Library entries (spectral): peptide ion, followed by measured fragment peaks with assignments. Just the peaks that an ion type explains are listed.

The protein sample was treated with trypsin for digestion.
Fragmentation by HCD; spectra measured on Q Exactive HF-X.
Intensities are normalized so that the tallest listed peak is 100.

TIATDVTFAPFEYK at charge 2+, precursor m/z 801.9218
	187.1469 = 100 a(2)
	215.1422 = 57 b(2)
	683.3499 = 48 y(5)
	1002.5056 = 33 y(8)
	754.3895 = 21 y(6)
	1388.6863 = 20 y(12)
	286.1797 = 18 b(3)
	901.4589 = 16 y(7)
	136.0774 = 13 immonium Y
	1317.6548 = 13 y(11)
	1216.6079 = 13 y(10)
	1101.5792 = 13 y(9)
	147.1149 = 10 y(1)
	288.1237 = 9 ATD internal
	120.0829 = 9 immonium F
	310.1796 = 8 y(2)
	270.1105 = 8 ATD-18 internal
	374.1752 = 8 PFE internal
	129.1045 = 8 y(1)-18
	173.0946 = 6 AT internal
	502.2596 = 6 b(5)
	201.1258 = 6 VT internal
	484.2464 = 5 b(5)-18
	316.1549 = 5 TDV internal
	173.1308 = 5 VT-28 internal
	197.1313 = 5 b(2)-18
	245.1329 = 4 PF internal
	130.0883 = 4 y(1)-17
	583.3223 = 4 b(6)-18
	445.2155 = 4 APFE internal
	685.8452 = 4 y(12)-18(2+)
ID confidence: 99%

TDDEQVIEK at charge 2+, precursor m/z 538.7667
	129.1043 = 100 y(1)-18
	860.4470 = 50 y(7)
	217.0843 = 46 b(2)
	147.1150 = 38 y(1)
	189.0898 = 34 a(2)
	975.4760 = 27 y(8)
	101.0729 = 27 immonium Q
	389.2464 = 25 y(3)
	130.0885 = 21 y(1)-17
	258.1477 = 18 y(2)-18
	472.2107 = 17 DEQV internal
	488.3182 = 15 y(4)
	276.1560 = 14 y(2)
	745.4183 = 14 y(6)
	332.1133 = 11 b(3)
	616.3729 = 11 y(5)
	373.1396 = 11 DEQ internal
ID confidence: 99%